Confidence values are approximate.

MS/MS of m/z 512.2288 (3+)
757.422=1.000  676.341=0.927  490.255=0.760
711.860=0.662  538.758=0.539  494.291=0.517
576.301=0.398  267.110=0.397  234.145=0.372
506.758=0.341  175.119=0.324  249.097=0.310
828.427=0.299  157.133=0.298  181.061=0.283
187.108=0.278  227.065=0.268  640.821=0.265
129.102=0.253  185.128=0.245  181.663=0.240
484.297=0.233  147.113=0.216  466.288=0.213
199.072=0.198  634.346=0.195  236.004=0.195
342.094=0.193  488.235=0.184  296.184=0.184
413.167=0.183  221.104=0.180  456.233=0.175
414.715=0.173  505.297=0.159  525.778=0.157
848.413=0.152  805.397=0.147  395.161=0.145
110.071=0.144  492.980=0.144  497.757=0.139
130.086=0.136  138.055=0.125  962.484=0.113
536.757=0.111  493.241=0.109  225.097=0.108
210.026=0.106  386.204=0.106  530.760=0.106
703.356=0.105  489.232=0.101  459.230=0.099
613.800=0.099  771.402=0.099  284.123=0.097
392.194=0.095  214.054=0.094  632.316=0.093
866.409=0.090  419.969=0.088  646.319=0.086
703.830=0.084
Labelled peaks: 147.113 [y1], 234.145 [y2], 505.297 [y5], 634.346 [y6], 771.402 [y7], 386.204 [y7^2], 828.427 [y8], 414.715 [y8^2], 488.235 [y9^2], 538.758 [y10^2], 129.102 [y1-18], 130.086 [y1-17], 456.233 [y9-64^2], 506.758 [y10-64^2], 227.065 [b2-18], 342.094 [b3-18], 110.071 [imm(H)]
Candidate: EDDVTM[Oxidation]GHEATVSK
Confidence in the match: almost certain
Modified residues: oxidation on M6
Elemental formula: C61H99N17O27S
Calculated mass: 1533.6617 Da
Explained intensity: 26%
Bond coverage: 8 of 13
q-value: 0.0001
Organism: Mycobacterium tuberculosis
Order taken from the database: E1-V4, A10-V12

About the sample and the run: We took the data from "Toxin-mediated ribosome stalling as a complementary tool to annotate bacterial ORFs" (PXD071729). The sample analysed here came from Mycobacterium tuberculosis H37Rv. The sample was digested using trypsin. The mass spectrometer used for acquisition was Orbitrap Eclipse.